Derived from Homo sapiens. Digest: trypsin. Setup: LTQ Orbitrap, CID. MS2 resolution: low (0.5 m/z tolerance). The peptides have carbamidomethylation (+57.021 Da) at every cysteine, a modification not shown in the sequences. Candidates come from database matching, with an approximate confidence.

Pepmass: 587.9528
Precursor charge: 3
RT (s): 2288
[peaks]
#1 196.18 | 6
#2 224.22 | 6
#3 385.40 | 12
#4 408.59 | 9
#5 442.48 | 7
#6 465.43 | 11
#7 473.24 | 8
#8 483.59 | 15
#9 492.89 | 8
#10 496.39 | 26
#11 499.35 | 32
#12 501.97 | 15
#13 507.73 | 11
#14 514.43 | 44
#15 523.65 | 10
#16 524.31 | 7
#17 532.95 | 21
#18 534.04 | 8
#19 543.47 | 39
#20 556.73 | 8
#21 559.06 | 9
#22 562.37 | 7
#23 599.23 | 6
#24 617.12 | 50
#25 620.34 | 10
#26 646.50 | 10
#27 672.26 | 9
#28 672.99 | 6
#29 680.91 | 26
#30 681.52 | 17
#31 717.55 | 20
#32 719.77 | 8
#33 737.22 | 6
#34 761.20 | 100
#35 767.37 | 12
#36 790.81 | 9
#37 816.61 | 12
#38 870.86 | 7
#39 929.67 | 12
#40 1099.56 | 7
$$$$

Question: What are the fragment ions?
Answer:
y_3 385.40
y_4 442.48
y_5 499.35
y_6 646.50
y_7 717.55
y_9 929.67
y_9 2+ 465.43
y_10 2+ 543.47
y_11 2+ 617.12
y_13 2+ 761.20
y_13 3+ 507.73
b_8 2+ 523.65
b_9 2+ 559.06
b_2-H2O 224.22
b_6-NH3 816.61
b_8-H2O 2+ 514.43
b_9-NH3 1099.56
b_13-H2O 2+ 737.22

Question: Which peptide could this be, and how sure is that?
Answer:
1) QLCQFRPDAFGGLPR (very high)

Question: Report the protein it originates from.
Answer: Carboxypeptidase N subunit 2 (CPN2, P22792), residues 84 to 98.

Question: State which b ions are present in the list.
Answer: b8 and b9.